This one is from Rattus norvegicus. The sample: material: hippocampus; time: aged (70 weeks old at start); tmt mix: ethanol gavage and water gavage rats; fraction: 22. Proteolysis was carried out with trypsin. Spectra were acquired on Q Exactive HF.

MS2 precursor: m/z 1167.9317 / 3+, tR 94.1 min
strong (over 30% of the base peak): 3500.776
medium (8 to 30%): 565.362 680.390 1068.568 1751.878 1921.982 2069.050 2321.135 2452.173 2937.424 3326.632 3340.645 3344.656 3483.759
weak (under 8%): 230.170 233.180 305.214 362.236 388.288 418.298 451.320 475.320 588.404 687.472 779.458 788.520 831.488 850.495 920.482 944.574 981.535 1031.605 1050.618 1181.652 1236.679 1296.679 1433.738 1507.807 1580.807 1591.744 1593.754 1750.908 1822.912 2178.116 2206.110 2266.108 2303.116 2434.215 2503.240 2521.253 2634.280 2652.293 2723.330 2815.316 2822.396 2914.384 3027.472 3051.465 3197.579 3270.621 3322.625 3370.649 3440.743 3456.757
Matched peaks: y1 at 451.320, y2 at 565.362, y3 at 680.390, y4 at 779.458, y5 at 850.495, y6 at 981.535, y7 at 1068.568, y8 at 1181.652, y9 at 1296.679, y10 at 1433.738, y11 at 1580.807, y13 at 1750.908, y17 at 2266.108, y19 at 2452.173, y22 at 2815.316, y23 at 2914.384, y24 at 3027.472, b1 at 362.236, b2 at 475.320, b3 at 588.404, b4 at 687.472, b5 at 788.520, b7 at 1050.618, b9 at 1236.679, b11 at 1507.807, b13 at 1751.878, b14 at 1822.912, b15 at 1921.982, b16 at 2069.050, b17 at 2206.110, b18 at 2321.135, b19 at 2434.215, b20 at 2521.253, b21 at 2652.293, b22 at 2723.330, b23 at 2822.396, b24 at 2937.424, b25 at 3051.465, b18-18 at 2303.116, b20-18 at 2503.240, b21-18 at 2634.280, a17 at 2178.116, tag ion at 305.214
Assignment: [+304.2071]-GLIVTFDADRDEDAVFHDISMAVDNK[+304.2071]
How sure: 0.99
Other candidates: nothing close
Modified residues: a TMTpro tag on the N-terminus and a TMTpro tag on K26
Monoisotopic mass: 3500.7743 Da
Explained intensity: 53%
Bond coverage: 21 of 25
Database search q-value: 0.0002
Source protein: Adenylate kinase 5 (Ak5, A0A8I6GL77)
Species: Rattus norvegicus